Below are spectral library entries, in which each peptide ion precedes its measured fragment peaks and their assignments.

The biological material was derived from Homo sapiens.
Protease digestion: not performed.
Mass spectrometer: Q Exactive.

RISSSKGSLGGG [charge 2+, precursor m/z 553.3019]
84.081 15 immonium K-NH3
86.097 17 immonium L/I
110.072 19
115.051 6 y2-H2O
120.081 2
129.102 7
133.061 4 y2
145.061 2
155.118 2
157.108 2
171.113 5
173.128 5
190.083 6 y3
193.109 6
201.125 2
204.077 7
221.103 8
240.135 5
270.194 2 b2
285.101 6
303.168 3 y4
355.070 3
358.708 2 b7++
388.225 3
393.218 4 b8-H2O++
416.868 2
421.727 2
429.762 2
444.257 3 b4
444.827 2
449.759 2 b9-H2O++
455.720 2
458.768 2 b9++
464.273 2
469.269 2
469.717 2
477.182 3
481.177 2
489.751 5
503.292 2 a5
521.749 5
530.307 3
531.289 10 b5
548.317 18
642.359 2 b6-NH3
658.859 2
659.386 14 b6
698.399 12 b7-H2O
716.399 10 b7
741.372 2
758.395 31
775.439 4
785.429 4 b8-H2O
803.442 18 b8
822.395 9
841.433 5
860.462 2
870.513 12
888.525 58
905.436 7
917.486 2
945.550 9
1087.589 10
1105.598 100 parent
Certainty: 99%

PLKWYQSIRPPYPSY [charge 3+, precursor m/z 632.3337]
136.076 100 immonium Y
157.097 19
159.091 15 immonium W
165.054 28
166.085 11
173.092 83
173.128 21
175.119 16
182.081 30 y1
183.149 76 a2
185.092 28
193.096 17
197.129 13
201.123 20
211.144 45 b2
229.118 12
235.108 16
242.186 11
269.112 18 y2
279.134 75
299.124 13
318.144 12
339.238 18 b3
357.253 21
366.165 33 y3
400.227 15
401.214 24
451.229 14
458.296 11
489.257 12
511.781 13
514.295 12
525.320 22 b4
546.255 12
623.303 28
624.316 11
643.364 14
686.397 14
714.391 13
751.425 17
751.917 12
752.395 14
814.454 17
828.438 14
835.412 12
842.448 12
912.452 24
925.497 14
926.491 59
940.442 22
977.524 38
1005.520 22
1019.499 17
1023.544 75
1035.511 11
1079.556 23 y9
1163.598 52
1168.561 23
1189.598 15 y10-H2O
1191.594 43
1269.706 58 b10
1291.690 32
1319.682 11
1529.823 43 b12
Certainty: 99%

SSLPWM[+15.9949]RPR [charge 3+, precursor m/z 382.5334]
84.045 2
86.097 32 immonium L/I
100.087 1
102.055 6
112.087 2 immonium R-NH3
115.087 1
120.081 2
125.071 3
129.066 5
129.102 1
147.076 11 a2
157.060 2 b2-H2O
159.091 2 immonium W
173.128 6
175.071 7 b2
175.118 2 y1
183.112 1
183.149 1
201.123 2
242.149 1
256.142 5
270.143 3 b3-H2O
272.171 4 y2
284.138 3
405.248 1
469.286 1
494.282 6
511.309 5 y4-CH4SO
523.276 2
541.288 1
558.280 2 y4-NH3
637.356 1
638.340 4
654.353 1
663.332 1
680.360 8
697.386 14 y5-CH4SO
702.342 2
744.359 3 y5-NH3
752.416 2
761.387 5 y5
777.414 12
794.439 100 y6-CH4SO
816.420 1
841.415 8 y6-NH3
843.414 1
858.442 41 y6
889.512 2
907.522 22 y7-CH4SO
953.508 1
971.520 9 y7
976.543 1
994.554 13 y8-CH4SO
1004.540 3
1058.553 5 y8
Certainty: 99%

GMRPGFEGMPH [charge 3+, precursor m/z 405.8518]
84.045 16 immonium E-H2O
86.097 7
102.056 21 immonium E
104.053 18 immonium M
110.072 22 immonium H
112.087 7 immonium R-NH3
113.071 29
115.087 6
116.071 4
120.081 100 immonium F
129.102 3
132.081 4
155.082 5 PG internal
156.077 42 y1
157.109 2
161.075 10 a2
166.062 3
172.108 4
173.092 6
177.103 4 GF-CO internal
189.069 3 b2
189.087 2
205.097 2 GF internal
207.125 3
215.119 2
235.119 52 y2-H2O
253.130 82 y2
271.123 3
272.170 2
274.156 3
302.150 3 PGF internal
311.183 2 RPG internal
317.176 3 a3
328.209 8
345.171 18 b3
430.257 5
435.234 3
441.191 11 y4
459.252 3
471.251 10 a5
493.252 10
499.246 35 b5
513.315 6
525.236 5
550.274 39
552.224 12 y5-H2O
570.231 5 y5
573.282 10
582.301 3
583.273 2
587.295 3
618.319 61 a6
620.315 2
644.318 6
646.314 20 b6
678.303 2
697.337 2
729.352 3
747.361 9 a7
757.347 3 b7-H2O
775.355 10 b7
793.370 3
841.378 3
1027.471 3 y9
Certainty: 99%

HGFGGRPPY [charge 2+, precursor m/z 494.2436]
103.055 5
105.066 20
110.072 42 immonium H
120.081 81 immonium F
126.055 6
129.102 5
167.093 4 a2
171.077 4
181.097 4
183.149 29
187.108 22
195.088 12 b2
195.113 8
211.144 32
245.095 6
269.107 3
284.161 100
308.197 11
324.146 3 b3-H2O
328.133 5
376.187 8 y3
381.213 65
465.192 6
475.243 5
529.200 3
555.273 10
574.745 4
612.308 3
646.331 9 y6
674.346 14
687.361 4
702.338 9
757.385 5
775.371 4
785.377 3
793.400 14 y7
821.378 5
839.366 4
850.422 40 y8
894.443 10
922.420 7
958.434 6
969.476 4
986.429 5
987.472 14
996.409 6
1019.476 4
1038.494 8
1041.467 5
1060.420 4
1074.491 5
1102.492 30
1121.426 6
1138.500 12
1157.567 12
1166.492 53
1185.556 5
1221.565 26
1230.490 39
1249.557 13
1285.563 33
1313.555 16
1349.561 7
1377.553 4
Certainty: 98%

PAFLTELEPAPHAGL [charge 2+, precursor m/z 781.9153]
110.072 31 immonium H
120.081 75 immonium F
129.102 13
136.076 27
141.102 42 a2
156.077 9
159.092 10
166.062 8
169.097 100 b2
171.077 7
173.129 15
183.149 11
187.144 8 LT-CO internal
197.129 7 LT-H2O internal
199.108 6 EP-CO internal
201.124 17
207.125 13 PH-CO internal
211.144 9
215.139 9 LT internal
226.119 13
227.102 11 EP internal
233.165 10
235.120 60 PH internal
272.161 11
306.156 12 APH internal
309.155 11
316.166 83 b3
344.194 9
355.162 9
357.250 14
397.220 14 y4
401.255 15 a4
403.207 11 PAPH internal
407.205 9
417.212 13
429.251 13 b4
474.247 19 PAPHA internal
476.264 9
494.273 97 y5
512.289 10 b5-H2O
514.245 6
533.290 8
557.280 7
573.272 22
623.307 10
641.328 10 b6-H2O
659.342 10 b6
662.363 77 y7
752.878 9
773.394 30 parent-NH3++
791.401 7 y8
846.411 7
875.423 7
901.483 7
904.496 15 y9
1015.523 10 y10-H2O
1033.544 7 y10
1034.538 9
1134.579 41 y11
1247.669 7 y12
1395.724 8
1405.701 9
1503.745 23
1563.766 27
Certainty: 99%